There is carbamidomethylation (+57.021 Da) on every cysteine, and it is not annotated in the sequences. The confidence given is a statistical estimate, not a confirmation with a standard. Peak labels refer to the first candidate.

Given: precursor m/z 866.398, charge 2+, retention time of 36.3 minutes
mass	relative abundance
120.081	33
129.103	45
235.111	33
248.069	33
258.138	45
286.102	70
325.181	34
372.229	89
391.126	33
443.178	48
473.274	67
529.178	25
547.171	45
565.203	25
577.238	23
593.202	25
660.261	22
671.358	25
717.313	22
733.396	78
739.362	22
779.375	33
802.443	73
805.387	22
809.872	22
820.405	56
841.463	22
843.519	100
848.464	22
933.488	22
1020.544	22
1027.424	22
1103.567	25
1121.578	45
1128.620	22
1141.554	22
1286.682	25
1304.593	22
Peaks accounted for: {"y3 +PQK": 372.229, "y4 +T": 473.274, "y6 +PY": 733.396, "y7 +S": 820.405, "y8 +L": 933.488, "y9 +S": 1020.544, "y10 +T": 1121.578, "b2 +FS": 235.111, "y1-H2O": 129.103, "y10-H2O": 1103.567, "b5-H2O": 593.202, "Imm-F": 120.081}
Match: FSSCETSLSPYTPQK
ID confidence: 99%
Mods: only the fixed ones
Formula: C75H114N18O27S
Intensity explained: 38%
Precursor neutral mass: 1730.781 Da

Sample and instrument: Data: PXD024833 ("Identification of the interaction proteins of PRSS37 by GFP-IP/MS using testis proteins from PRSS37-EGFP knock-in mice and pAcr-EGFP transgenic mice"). The sample under study is from Mus musculus. The study seeks interaction partners of the testis serine protease PRSS37. GFP immunoprecipitations from testis lysates of PRSS37-EGFP knock-in heterozygous mice (three) were compared with those from pAcr-EGFP transgenic mice (three), which served as negative controls for nonspecific binding to anti-GFP beads. Sample details: material: testis; genotype: pAcr-EGFP transgenic; extract: anti-GFP immunoprecipitation. Digest: trypsin. Tandem mass spectra were obtained on TripleTOF 5600.